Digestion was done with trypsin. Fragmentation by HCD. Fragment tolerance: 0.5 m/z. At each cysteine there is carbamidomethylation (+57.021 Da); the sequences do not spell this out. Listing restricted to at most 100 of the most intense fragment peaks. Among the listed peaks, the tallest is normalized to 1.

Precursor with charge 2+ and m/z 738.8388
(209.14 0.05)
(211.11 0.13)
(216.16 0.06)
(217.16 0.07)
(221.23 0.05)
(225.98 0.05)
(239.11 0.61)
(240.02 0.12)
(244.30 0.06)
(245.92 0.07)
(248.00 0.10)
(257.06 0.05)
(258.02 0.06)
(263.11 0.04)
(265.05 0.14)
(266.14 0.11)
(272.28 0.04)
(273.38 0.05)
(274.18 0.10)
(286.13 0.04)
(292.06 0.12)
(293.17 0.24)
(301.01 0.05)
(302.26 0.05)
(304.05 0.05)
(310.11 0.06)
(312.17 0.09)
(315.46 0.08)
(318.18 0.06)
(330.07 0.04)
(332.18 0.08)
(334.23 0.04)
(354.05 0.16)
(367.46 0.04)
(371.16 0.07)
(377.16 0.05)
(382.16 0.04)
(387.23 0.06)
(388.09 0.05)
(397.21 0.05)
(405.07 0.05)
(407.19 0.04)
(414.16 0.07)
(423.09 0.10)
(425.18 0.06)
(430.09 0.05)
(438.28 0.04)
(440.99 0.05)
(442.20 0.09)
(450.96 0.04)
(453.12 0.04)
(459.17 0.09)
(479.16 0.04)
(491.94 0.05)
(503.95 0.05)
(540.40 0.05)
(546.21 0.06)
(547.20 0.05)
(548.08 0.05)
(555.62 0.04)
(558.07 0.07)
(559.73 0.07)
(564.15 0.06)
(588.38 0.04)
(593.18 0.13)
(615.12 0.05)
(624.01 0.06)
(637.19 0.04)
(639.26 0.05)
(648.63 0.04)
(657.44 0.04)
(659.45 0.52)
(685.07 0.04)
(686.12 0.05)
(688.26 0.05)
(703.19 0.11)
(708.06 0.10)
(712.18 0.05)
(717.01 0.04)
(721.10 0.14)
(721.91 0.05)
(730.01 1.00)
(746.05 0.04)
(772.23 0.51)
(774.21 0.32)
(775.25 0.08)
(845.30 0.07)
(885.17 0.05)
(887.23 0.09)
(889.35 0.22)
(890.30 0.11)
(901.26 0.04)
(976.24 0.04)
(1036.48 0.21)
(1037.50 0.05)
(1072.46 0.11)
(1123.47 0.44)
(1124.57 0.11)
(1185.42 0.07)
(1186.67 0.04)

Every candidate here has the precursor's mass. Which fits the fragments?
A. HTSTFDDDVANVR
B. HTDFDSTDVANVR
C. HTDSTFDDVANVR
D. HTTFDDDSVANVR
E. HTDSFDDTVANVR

HTDSFDDTVANVR (E).

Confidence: 99%
Interpreted peaks:
a2 211.11
b2 239.11
y2-NH3 257.06
y2 274.18
b3 354.05
y3-NH3 371.16
b4-H2O 423.09
y4-NH3 442.20
y4 459.17
y6 659.45
b6 703.19
parent-H2O²⁺ 730.01
y7 774.21
y7 iso1 775.25
y8 889.35
y8 iso1 890.30
b8-H2O 901.26
y9 1036.48
y9 iso1 1037.50
y10 1123.47
y10 iso1 1124.57
b11-H2O 1185.42